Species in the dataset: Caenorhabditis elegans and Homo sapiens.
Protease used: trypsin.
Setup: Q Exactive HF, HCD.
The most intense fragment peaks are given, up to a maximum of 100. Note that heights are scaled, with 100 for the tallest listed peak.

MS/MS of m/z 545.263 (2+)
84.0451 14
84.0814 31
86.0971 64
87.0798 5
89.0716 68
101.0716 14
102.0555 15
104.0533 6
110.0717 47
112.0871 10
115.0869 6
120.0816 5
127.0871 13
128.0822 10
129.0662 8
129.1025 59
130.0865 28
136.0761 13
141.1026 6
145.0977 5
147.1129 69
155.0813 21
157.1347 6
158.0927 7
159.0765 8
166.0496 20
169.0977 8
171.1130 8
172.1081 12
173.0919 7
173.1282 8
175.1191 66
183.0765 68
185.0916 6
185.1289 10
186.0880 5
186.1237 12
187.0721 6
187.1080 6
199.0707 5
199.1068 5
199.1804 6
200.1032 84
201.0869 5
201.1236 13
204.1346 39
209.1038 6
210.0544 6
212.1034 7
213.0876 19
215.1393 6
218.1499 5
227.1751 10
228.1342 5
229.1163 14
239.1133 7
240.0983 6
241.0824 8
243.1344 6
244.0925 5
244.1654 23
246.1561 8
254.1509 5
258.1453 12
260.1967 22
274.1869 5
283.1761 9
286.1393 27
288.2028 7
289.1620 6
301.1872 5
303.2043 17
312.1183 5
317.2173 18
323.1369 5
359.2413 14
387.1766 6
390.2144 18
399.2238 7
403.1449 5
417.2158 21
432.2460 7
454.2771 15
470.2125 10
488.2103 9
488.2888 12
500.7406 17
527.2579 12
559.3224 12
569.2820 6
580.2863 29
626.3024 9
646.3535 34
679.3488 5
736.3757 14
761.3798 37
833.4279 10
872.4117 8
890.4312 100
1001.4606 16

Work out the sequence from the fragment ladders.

Precursor: m/z 545.263; charge: 2+; neutral mass: 1088.511 Da.

The y series goes from the C-terminus, and its starting value is water plus a proton (19.018):
y1 175.1191: +156.1013 = R
y2 246.1561: +71.0370 = A
y3 359.2413: +113.0852 = L/I
y4 488.2888: +129.0475 = E
y5 559.3224: +71.0336 = A
y6 646.3535: +87.0311 = S
y7 761.3798: +115.0263 = D
y8 890.4312: +129.0514 = E
From the last y ion to the whole peptide (MH+): 199.09 = a mass that would fit A + Q

Putting the steps together: [199.09]EDSAELAR. This is not a full sequence. L stands for leucine or isoleucine, which have the same mass.

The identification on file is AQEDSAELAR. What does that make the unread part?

199.09 = AQ (calculated 199.096)
The peptide's calculated mass is 1088.510 Da.

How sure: 0.99
Peak annotations: E-H2O immonium = 84.0451 | L/I immonium = 86.0971 | Q immonium = 101.0716 | E immonium = 102.0555 | R-NH3 immonium = 112.0871 | y1-NH3 = 158.0927 | a2 = 172.1081 | y1 = 175.1191 | b2-NH3 = 183.0765 | b2 = 200.1032 | y2 = 246.1561 | b3-NH3 = 312.1183 | y3 = 359.2413 | internal EDSA = 403.1449 | y4 = 488.2888 | y9-H2O^2 = 500.7406 | y5 = 559.3224 | y6 = 646.3535 | y7 = 761.3798 | y8-H2O = 872.4117 | y8 = 890.4312 | y9-NH3 = 1001.4606